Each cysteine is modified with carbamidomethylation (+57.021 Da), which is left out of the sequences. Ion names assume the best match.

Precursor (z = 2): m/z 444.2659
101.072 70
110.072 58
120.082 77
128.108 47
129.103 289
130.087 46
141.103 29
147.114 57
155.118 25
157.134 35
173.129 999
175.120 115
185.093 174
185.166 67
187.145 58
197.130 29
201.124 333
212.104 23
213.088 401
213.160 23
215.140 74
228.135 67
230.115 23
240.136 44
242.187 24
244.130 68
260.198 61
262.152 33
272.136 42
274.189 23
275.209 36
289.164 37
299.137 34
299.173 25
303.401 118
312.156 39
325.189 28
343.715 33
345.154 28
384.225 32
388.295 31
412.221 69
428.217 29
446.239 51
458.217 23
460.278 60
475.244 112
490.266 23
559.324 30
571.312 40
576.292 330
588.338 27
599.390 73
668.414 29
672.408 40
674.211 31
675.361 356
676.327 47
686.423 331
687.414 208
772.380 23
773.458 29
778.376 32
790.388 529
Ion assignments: 260.198 -> y2+ +KL | 460.278 -> y4+ +AE | 588.338 -> y5+ +Q | 201.124 -> b2+ +TV | 242.187 -> y2-H2O+ | 571.312 -> y5-NH3+ | 173.129 -> a2+ | 299.173 -> internal-VQA | 428.217 -> internal-VQAE | 101.072 -> immonium Q
Best hit: TVVQAEKL
Assignment confidence: 65%

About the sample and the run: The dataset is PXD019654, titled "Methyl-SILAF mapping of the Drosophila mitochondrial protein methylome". Species of origin: Drosophila melanogaster. Digestion of the proteins employed trypsin. Fragmentation by HCD.